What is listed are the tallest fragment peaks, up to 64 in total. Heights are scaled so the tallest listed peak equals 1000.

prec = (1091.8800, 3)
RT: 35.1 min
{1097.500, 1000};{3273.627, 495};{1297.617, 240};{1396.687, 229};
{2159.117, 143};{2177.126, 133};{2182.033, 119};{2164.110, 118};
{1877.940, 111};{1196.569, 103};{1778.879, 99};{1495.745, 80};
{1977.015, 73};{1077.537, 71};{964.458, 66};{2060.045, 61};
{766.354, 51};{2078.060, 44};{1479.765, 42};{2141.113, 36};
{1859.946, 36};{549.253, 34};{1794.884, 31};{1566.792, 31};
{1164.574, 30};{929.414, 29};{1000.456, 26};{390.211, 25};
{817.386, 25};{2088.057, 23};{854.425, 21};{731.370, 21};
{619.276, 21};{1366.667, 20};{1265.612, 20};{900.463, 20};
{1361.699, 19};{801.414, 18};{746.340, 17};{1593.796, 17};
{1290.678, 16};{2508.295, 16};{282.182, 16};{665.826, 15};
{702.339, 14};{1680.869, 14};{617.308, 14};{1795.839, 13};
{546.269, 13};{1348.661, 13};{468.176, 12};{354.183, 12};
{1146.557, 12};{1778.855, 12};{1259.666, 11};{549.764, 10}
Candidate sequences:
- M(ox)REIAEAFLSTTINNAVVTVPAYFNDSQR, probability 0.99
Formula: C143H225N39O47S; Monoisotopic mass: 3272.6136 Da; Precursor error: +1.4 ppm; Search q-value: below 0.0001; Measured neutral mass: 3272.618 Da
Annotation:
ion	m/z
y3+	390.211
b4+	546.269
y9++	549.253
b5+	617.308
y5+	619.276
b13-H2O++	731.370
b6+	746.340
y6+	766.354
b7+	817.386
b15++	854.425
b8-CH4SO+	900.463
y7+	929.414
b8+	964.458
y8+	1000.456
b9+	1077.537
y9+	1097.500
b10-H2O+	1146.557
b10+	1164.574
y10+	1196.569
b11+	1265.612
y11+	1297.617
b12-H2O+	1348.661
b12+	1366.667
y12+	1396.687
b13+	1479.765
y13+	1495.745
y14+	1566.792
b14+	1593.796
b16+	1778.879
y16+	1794.884
b17-H2O+	1859.946
b17+	1877.940
b18+	1977.015
b19-H2O+	2060.045
b19+	2078.060
b20-H2O+	2159.117
b20+	2177.126
b23+	2508.295
p+	3273.627

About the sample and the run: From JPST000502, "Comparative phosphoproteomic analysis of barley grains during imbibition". Embryos from imbibed half-grains were extracted in 8 M urea, digested with Lys-C and trypsin, and SDB-XC desalted. Phosphopeptides were enriched by HAMMOC titania tips and analysed by LC-MS/MS on a TripleTOF 5600. Experimental condition: organism: Hordeum vulgare; strain: Golden Promise; material: embryo; extract: phosphopeptide enrichment (HAMMOC, titania). Protease used: trypsin. Data were collected on TripleTOF 5600.